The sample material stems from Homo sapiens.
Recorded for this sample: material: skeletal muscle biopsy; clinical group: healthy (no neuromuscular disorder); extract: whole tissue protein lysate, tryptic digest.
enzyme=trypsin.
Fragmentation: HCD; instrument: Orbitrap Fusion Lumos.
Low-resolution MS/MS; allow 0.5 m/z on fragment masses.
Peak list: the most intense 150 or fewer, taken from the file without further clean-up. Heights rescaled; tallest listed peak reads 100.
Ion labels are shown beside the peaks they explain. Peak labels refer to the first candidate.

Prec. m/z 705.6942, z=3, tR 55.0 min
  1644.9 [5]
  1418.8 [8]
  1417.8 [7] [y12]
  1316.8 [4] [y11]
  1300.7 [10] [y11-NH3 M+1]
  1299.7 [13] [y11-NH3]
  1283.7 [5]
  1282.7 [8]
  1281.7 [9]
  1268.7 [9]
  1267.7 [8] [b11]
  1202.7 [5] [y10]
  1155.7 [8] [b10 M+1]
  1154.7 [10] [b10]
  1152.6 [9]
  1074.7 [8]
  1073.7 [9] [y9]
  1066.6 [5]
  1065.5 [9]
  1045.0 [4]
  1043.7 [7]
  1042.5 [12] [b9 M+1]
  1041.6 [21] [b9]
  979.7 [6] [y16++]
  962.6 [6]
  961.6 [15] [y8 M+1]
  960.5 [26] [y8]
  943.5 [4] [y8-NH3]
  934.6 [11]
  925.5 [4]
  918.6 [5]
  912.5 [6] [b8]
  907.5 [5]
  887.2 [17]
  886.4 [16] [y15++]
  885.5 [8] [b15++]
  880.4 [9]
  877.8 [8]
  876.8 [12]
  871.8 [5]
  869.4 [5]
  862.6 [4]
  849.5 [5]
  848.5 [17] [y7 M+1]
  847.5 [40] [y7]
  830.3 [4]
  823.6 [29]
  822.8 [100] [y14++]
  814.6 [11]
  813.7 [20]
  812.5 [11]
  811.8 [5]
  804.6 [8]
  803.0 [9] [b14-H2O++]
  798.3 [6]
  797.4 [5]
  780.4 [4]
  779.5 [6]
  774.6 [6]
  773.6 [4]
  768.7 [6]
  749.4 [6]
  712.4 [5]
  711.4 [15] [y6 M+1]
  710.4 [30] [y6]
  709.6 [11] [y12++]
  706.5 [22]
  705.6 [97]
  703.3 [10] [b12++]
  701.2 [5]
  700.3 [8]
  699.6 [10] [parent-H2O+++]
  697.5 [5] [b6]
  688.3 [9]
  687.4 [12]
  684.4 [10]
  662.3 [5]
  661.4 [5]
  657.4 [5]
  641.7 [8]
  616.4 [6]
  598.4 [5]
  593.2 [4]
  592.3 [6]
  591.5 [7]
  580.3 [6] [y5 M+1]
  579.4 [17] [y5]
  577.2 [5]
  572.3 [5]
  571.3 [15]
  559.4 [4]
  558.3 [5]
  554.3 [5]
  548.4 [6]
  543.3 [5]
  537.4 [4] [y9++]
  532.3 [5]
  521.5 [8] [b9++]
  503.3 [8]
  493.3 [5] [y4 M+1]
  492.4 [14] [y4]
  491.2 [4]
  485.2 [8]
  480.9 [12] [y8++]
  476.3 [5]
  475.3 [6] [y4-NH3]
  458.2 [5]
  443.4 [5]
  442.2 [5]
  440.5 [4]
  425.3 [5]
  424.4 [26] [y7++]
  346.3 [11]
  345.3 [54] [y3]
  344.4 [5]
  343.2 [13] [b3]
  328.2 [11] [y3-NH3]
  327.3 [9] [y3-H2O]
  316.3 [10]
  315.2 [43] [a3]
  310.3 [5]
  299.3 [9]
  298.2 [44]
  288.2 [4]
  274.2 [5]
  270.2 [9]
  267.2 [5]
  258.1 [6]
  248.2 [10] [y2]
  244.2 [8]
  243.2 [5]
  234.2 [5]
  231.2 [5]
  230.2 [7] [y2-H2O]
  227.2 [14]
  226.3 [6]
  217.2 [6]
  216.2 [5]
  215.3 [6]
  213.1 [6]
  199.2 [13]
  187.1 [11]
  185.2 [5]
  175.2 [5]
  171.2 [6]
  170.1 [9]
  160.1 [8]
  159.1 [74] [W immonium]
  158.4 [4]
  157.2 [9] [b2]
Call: GVWKPETNEILHMSFPTK isolated at M+1
Est. probability: 0.55
Other possibilities: GVWKPETN[+0.9840]EILHMSFPTK (confidence 0.20)
Either deamidation, or the instrument picked a heavier isotope.
Measured neutral mass: 2114.061 Da (M+1 peak)